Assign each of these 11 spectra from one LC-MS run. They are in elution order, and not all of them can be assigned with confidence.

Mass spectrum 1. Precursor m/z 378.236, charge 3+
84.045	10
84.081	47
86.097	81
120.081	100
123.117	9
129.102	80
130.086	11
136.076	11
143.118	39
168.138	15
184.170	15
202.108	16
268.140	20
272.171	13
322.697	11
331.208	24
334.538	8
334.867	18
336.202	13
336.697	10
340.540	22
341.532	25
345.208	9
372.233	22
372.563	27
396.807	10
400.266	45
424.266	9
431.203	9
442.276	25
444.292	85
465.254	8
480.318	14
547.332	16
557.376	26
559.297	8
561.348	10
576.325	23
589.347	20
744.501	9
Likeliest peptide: QRYKLGVRL - 90%
Calculated monoisotopic mass: 1131.6877 Da
Share of listed intensity explained: 42%
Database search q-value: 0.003
Neutral mass: 1131.686 Da
Identified fragments: 84.045 = immonium Q-NH3, 84.081 = immonium K-NH3, 86.097 = immonium L/I, 136.076 = immonium Y, 268.140 = b(2)-NH3, 336.202 = b(5)-H2O^2, 336.697 = b(5)-NH3^2, 345.208 = b(5)^2, 372.233 = prec-H2O^3, 372.563 = prec-NH3^3, 431.203 = b(3)-NH3, 444.292 = y(4), 557.376 = y(5), 559.297 = b(4)-NH3, 561.348 = int. RYKL, 576.325 = b(4)

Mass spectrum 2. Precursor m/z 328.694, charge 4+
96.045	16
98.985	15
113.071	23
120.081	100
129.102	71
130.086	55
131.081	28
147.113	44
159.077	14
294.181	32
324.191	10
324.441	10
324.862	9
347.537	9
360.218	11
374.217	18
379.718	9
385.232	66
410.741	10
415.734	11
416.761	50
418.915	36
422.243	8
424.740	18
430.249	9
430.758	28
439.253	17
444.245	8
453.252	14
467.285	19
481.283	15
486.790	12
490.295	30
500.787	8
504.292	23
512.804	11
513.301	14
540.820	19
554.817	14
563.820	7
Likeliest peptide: GTIRSRSFIFK - 99%
Calculated monoisotopic mass: 1310.7459 Da
Share of listed intensity explained: 58%
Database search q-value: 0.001
Neutral mass: 1310.747 Da
Identified fragments: 120.081 = immonium F, 129.102 = y(1)-H2O, 130.086 = y(1)-NH3, 131.081 = a(2), 147.113 = y(1), 159.077 = b(2), 294.181 = y(2), 324.191 = prec-H2O^4, 324.441 = prec-NH3^4, 347.537 = y(8)^3, 379.718 = b(7)^2, 385.232 = y(9)^3, 418.915 = y(10)^3, 444.245 = b(8)-H2O^2, 453.252 = b(8)^2, 500.787 = b(9)-H2O^2, 504.292 = int. RSFI

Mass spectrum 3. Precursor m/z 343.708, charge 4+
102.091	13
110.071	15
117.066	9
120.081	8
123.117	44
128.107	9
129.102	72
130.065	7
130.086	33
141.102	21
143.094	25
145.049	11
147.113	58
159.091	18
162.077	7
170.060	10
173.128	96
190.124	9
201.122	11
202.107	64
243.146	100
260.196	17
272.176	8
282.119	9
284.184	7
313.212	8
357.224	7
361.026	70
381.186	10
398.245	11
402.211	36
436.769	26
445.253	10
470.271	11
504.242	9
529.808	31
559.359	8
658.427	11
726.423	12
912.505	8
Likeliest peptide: SIIWVDRNLKK - 98%
Calculated monoisotopic mass: 1370.8034 Da
Share of listed intensity explained: 37%
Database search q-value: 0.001
Neutral mass: 1370.803 Da
Identified fragments: 129.102 = y(1)-H2O, 130.086 = y(1)-NH3, 147.113 = y(1), 159.091 = immonium W, 173.128 = a(2), 201.122 = b(2), 436.769 = y(7)^2, 529.808 = y(8)^2

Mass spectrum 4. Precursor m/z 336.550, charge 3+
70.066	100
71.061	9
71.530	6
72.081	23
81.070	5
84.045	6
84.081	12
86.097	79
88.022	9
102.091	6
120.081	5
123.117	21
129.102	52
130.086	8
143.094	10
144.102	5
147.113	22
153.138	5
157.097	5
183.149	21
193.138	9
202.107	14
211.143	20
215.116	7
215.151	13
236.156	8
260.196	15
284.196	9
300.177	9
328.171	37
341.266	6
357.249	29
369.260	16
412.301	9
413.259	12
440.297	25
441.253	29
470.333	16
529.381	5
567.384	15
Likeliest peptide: QRVGIIPPK - 70%
Neutral mass: 1006.628 Da
Identified fragments: 70.066 = immonium P, 72.081 = immonium V, 84.045 = immonium Q-NH3, 84.081 = immonium K-NH3, 86.097 = immonium L/I, 129.102 = y(1)-H2O, 130.086 = y(1)-NH3, 147.113 = y(1), 157.097 = int. VG, 183.149 = int. IP-CO, 211.143 = int. IP, 284.196 = y(5)^2, 413.259 = a(4), 440.297 = y(8)^2, 441.253 = b(4), 567.384 = y(5)

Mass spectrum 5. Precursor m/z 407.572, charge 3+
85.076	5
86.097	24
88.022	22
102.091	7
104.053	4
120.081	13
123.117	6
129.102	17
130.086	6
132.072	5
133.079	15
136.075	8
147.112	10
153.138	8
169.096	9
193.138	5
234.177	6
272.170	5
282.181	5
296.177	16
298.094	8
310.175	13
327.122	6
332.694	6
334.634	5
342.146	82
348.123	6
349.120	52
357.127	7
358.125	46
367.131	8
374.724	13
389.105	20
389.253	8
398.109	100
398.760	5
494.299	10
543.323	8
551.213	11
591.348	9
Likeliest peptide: KLFPGSPAIYK - 99%
Calculated monoisotopic mass: 1219.6965 Da
Share of listed intensity explained: 25%
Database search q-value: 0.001
Neutral mass: 1219.694 Da
Identified fragments: 86.097 = immonium L/I, 120.081 = immonium F, 129.102 = y(1)-H2O, 130.086 = y(1)-NH3, 136.075 = immonium Y, 147.112 = y(1), 272.170 = b(5)^2, 282.181 = int. PAI, 296.177 = y(5)^2, 310.175 = y(2), 389.253 = b(3), 494.299 = y(4), 543.323 = b(5), 591.348 = y(5)

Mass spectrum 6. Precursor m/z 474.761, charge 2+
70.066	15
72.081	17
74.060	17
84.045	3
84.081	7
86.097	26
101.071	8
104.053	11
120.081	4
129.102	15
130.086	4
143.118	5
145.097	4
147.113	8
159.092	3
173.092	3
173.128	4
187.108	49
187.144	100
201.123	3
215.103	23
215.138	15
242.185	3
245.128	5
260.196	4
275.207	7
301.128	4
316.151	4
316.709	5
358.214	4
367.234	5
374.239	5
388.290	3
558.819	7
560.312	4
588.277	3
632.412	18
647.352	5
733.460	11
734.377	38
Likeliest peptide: TLSSWNLK - 99%
Calculated monoisotopic mass: 947.5076 Da
Share of listed intensity explained: 55%
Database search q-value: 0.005
Neutral mass: 947.507 Da
Identified fragments: 74.060 = a(1), 84.081 = immonium K-NH3, 86.097 = immonium L/I, 129.102 = y(1)-H2O, 130.086 = y(1)-NH3, 147.113 = y(1), 159.092 = immonium W, 173.128 = int. LS-CO, 187.144 = a(2), 201.123 = int. LS, 215.138 = b(2), 242.185 = y(2)-H2O, 260.196 = y(2), 301.128 = int. WN, 374.239 = y(3), 560.312 = y(4), 647.352 = y(5), 734.377 = y(6)

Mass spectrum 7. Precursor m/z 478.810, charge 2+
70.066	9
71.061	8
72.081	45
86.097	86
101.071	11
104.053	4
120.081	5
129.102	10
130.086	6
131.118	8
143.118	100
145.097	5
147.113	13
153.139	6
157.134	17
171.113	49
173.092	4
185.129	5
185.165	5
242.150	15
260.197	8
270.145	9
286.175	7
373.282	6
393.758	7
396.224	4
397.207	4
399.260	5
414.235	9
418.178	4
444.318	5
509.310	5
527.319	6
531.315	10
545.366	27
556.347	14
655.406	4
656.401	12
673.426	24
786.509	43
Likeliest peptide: AVATLALLGK - 65%
Neutral mass: 955.605 Da
Identified fragments: 72.081 = immonium V, 86.097 = immonium L/I, 129.102 = y(1)-H2O, 130.086 = y(1)-NH3, 143.118 = a(2), 145.097 = int. AT-CO, 147.113 = y(1), 157.134 = int. LA-CO, 171.113 = b(2), 173.092 = int. AT, 185.129 = int. LA, 242.150 = b(3), 286.175 = int. ATL, 393.758 = y(8)^2, 399.260 = int. TLAL, 509.310 = b(6)-H2O, 527.319 = b(6), 786.509 = y(8)

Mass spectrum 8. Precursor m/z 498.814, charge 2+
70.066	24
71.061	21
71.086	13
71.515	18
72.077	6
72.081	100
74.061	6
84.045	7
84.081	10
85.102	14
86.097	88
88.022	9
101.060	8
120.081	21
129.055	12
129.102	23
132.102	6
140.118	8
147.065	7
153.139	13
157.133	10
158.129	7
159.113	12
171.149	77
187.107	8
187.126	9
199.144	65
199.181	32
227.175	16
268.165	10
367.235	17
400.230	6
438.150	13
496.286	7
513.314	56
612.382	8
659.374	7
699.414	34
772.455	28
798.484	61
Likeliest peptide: VVVSVPQRI - 99%
Calculated monoisotopic mass: 995.6128 Da
Share of listed intensity explained: 63%
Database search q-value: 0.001
Neutral mass: 995.613 Da
Identified fragments: 70.066 = immonium P, 72.081 = immonium V, 84.045 = immonium Q-NH3, 86.097 = immonium L/I, 132.102 = y(1), 159.113 = int. VS-CO, 171.149 = a(2), 187.107 = int. VS, 199.144 = b(2), 367.235 = b(4)-H2O, 496.286 = y(4)-NH3, 513.314 = y(4), 612.382 = y(5), 699.414 = y(6), 798.484 = y(7)

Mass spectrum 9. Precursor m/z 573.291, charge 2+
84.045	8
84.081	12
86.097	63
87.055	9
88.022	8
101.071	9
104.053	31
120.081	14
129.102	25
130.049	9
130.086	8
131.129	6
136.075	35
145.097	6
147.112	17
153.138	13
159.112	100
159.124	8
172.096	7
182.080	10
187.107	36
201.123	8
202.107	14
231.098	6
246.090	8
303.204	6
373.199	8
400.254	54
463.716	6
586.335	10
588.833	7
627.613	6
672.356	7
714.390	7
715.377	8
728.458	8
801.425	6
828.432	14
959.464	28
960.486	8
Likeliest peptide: SVMNQWPGVK - 99%
Calculated monoisotopic mass: 1144.5699 Da
Share of listed intensity explained: 58%
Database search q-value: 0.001
Neutral mass: 1144.567 Da
Identified fragments: 84.045 = immonium Q-NH3, 84.081 = immonium K-NH3, 87.055 = immonium N, 101.071 = immonium Q, 104.053 = immonium M, 129.102 = y(1)-H2O, 130.086 = y(1)-NH3, 147.112 = y(1), 159.112 = a(2), 187.107 = b(2), 246.090 = int. MN, 303.204 = y(3), 400.254 = y(4), 586.335 = y(5), 714.390 = y(6), 828.432 = y(7), 959.464 = y(8)

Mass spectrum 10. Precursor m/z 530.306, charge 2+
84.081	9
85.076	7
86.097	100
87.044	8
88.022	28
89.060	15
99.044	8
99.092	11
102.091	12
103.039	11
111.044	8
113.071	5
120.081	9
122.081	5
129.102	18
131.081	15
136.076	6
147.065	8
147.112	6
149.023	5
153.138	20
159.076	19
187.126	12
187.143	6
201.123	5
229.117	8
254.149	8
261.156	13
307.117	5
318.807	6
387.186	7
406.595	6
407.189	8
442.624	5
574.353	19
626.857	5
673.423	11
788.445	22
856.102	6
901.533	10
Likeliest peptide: GTLDVSLLNK - 99%
Calculated monoisotopic mass: 1058.5972 Da
Share of listed intensity explained: 54%
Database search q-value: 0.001
Neutral mass: 1058.597 Da
Identified fragments: 84.081 = immonium K-NH3, 86.097 = immonium L/I, 129.102 = y(1)-H2O, 131.081 = a(2), 147.112 = y(1), 159.076 = b(2), 201.123 = int. SL, 229.117 = int. LD, 254.149 = b(3)-H2O, 261.156 = y(2), 387.186 = b(4), 574.353 = y(5), 673.423 = y(6), 788.445 = y(7), 901.533 = y(8)

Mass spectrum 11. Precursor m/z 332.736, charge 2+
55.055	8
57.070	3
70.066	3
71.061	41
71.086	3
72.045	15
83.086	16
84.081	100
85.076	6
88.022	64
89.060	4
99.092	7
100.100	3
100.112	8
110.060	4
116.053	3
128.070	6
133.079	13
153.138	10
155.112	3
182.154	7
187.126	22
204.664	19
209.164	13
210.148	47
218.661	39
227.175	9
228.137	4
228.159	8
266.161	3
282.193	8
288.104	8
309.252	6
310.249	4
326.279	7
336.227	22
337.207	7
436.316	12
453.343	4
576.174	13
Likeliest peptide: unidentified
Neutral mass: 663.457 Da

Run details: Sample origin: Homo sapiens. Immunopeptidomes of renal cell carcinoma tumours from 13 patients were profiled to find tumour-specific HLA class I ligands and neoantigens. Patient exome sequencing gave personalised protein databases. Peptides were identified by database search and de novo sequencing, and each tumour's peptides were fractionated and run as a fraction series. Keep in mind that nobody digested this sample with a protease before measuring it. Tandem mass spectra were obtained on Q Exactive HF.